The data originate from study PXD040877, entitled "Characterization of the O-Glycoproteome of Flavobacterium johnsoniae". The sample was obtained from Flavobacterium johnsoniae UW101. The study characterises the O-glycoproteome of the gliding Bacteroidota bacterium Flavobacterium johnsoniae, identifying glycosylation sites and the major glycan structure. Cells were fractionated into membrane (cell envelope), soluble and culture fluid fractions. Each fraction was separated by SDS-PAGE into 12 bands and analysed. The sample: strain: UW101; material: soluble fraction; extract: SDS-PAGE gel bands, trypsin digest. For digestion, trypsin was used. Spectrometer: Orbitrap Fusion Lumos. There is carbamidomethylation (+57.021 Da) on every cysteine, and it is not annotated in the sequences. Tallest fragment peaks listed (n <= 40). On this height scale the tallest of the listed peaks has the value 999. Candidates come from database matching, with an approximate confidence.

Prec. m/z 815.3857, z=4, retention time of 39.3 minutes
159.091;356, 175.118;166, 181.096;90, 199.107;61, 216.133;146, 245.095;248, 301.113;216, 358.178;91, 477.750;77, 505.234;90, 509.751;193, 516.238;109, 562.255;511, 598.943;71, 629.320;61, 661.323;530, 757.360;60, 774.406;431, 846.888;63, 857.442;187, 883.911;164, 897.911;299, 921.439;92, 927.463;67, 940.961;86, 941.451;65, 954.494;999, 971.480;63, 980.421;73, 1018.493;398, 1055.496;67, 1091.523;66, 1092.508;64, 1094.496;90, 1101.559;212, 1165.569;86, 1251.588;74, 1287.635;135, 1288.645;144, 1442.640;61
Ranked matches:
* SKGQDLWGVTDHEFGHIWFPM[+15.9949]IVGSNER - 90%
Modified residues: oxidation on M21
Chemical formula: C147H212N40O43S
Precursor error: -6.6 ppm
Protein: Aminopeptidase N-like protein peptidase family M1 (Fjoh_3437, A5FEB2)
Residues: 413-440
Order not fixed by the main ion series: S1-K2, G3-D5, W7-H16, I17-W18, S25-E27
Ion assignments:
m/z 175.12: y1
m/z 505.23: y4
m/z 562.26: y5
m/z 661.32: y6
m/z 774.41: y7
m/z 921.44: y8
m/z 1018.49: y9
m/z 509.75: y9^2+
m/z 1165.57: y10
m/z 216.13: b2
m/z 516.24: b5
m/z 629.32: b6
m/z 897.91: b16^2+
m/z 598.94: b16^3+
m/z 857.44: y8-CH4SO
m/z 954.49: y9-CH4SO
m/z 477.75: y9-CH4SO^2+
m/z 1101.56: y10-CH4SO
m/z 1287.64: y11-CH4SO
m/z 199.11: b2-NH3
m/z 245.10: int PM[+15.9949]
m/z 301.11: int GQD
m/z 358.18: int PM[+15.9949]I
m/z 159.09: imm W
m/z 1288.65: y11-CH4SO iso1